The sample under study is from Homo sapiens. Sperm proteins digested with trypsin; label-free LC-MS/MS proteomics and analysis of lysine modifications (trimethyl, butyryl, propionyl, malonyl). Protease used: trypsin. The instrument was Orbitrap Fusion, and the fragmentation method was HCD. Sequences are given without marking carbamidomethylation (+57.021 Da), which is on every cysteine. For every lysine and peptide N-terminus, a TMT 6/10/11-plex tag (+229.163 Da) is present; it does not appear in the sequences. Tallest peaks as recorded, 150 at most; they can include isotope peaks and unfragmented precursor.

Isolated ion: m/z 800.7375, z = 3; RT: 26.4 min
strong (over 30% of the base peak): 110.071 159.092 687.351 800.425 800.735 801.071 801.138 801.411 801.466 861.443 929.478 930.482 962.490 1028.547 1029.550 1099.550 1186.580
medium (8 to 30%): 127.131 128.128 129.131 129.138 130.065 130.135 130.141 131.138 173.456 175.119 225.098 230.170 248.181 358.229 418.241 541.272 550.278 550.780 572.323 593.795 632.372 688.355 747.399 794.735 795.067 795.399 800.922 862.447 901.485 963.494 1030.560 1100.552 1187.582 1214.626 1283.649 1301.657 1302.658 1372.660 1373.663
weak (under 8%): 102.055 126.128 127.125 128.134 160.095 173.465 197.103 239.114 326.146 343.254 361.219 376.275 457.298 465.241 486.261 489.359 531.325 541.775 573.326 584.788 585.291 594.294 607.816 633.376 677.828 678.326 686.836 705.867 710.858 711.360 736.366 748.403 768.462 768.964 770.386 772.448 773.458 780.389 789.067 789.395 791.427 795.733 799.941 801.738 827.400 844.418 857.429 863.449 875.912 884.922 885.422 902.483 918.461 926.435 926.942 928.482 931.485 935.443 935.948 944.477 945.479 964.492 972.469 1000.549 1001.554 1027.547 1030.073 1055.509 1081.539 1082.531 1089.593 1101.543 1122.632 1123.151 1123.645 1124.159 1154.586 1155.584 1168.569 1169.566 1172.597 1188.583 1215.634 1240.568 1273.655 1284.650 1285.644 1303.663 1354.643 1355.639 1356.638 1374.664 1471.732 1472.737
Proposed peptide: QVDDLEVWSHTNDTIGSVR
Confidence: 0.99
Not ruled out: none
Chemical formula: C100[13C]4H163N28[15N]O36
Calculated monoisotopic mass: 2399.1920 Da
Error: -0.6 ppm
Explained intensity: 78%
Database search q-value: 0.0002
Order not fixed by the main ion series: L5-E6, S17-V18
Ion assignments:
175.12: y1
361.22: y3
418.24: y4
531.33: y5
632.37: y6
747.40: y7
861.44: y8
962.49: y9
1099.55: y10
550.28: y10^2
1186.58: y11
593.80: y11^2
1372.66: y12
686.84: y12^2
1471.73: y13
736.37: y13^2
857.43: y15^2
358.23: b1
457.30: b2
572.32: b3
687.35: b4
929.48: b6
1028.55: b7
1214.63: b8
1301.66: b9
770.39: b11^2
827.40: b12^2
884.92: b13^2
935.44: b14^2
844.42: y8-NH3
944.48: y9-H2O
1081.54: y10-H2O
541.27: y10-H2O^2
1168.57: y11-H2O
584.79: y11-H2O^2
1354.64: y12-H2O
677.83: y12-H2O^2
678.33: y12-NH3^2
1283.65: b9-H2O
710.86: b10-H2O^2
875.91: b13-H2O^2
926.44: b14-H2O^2
1055.51: b17-NH3^2
901.49: a6
1000.55: a7
1273.66: a9
794.74: prec-H2O^3
800.74: prec^3
197.10: internal SH-CO
225.10: internal SH
239.11: internal HT
326.15: internal SHT
102.06: imm. E
110.07: imm. H
159.09: imm. W
230.17: tag ion
126.13: reporter ion
127.13: reporter ion
127.13: reporter ion
128.13: reporter ion
128.13: reporter ion
129.13: reporter ion
129.14: reporter ion
130.14: reporter ion
130.14: reporter ion
131.14: reporter ion
160.10: imm. W 13C
541.78: y10-H2O^2 13C
550.78: y10^2 13C
573.33: b3 13C
585.29: y11-H2O^2 13C
594.29: y11^2 13C
633.38: y6 13C
688.36: b4 13C
711.36: b10-H2O^2 13C
748.40: y7 13C
795.07: prec-H2O^3 13C
795.40: prec-H2O^3 13C2
795.73: prec-H2O^3 13C3
801.07: prec^3 13C
801.41: prec^3 13C2
862.45: y8 13C
863.45: y8 13C2
885.42: b13^2 13C
902.48: a6 13C
926.94: b14-H2O^2 13C
930.48: b6 13C
931.49: b6 13C2
935.95: b14^2 13C
963.49: y9 13C
964.49: y9 13C2
1001.55: a7 13C
1029.55: b7 13C
1030.56: b7 13C2
1100.55: y10 13C
1169.57: y11-H2O 13C
1187.58: y11 13C
1188.58: y11 13C2
1215.63: b8 13C
1284.65: b9-H2O 13C
1285.64: b9-H2O 13C2
1302.66: b9 13C
1303.66: b9 13C2
1355.64: y12-H2O 13C
1356.64: y12-H2O 13C2
1373.66: y12 13C
1374.66: y12 13C2
1472.74: y13 13C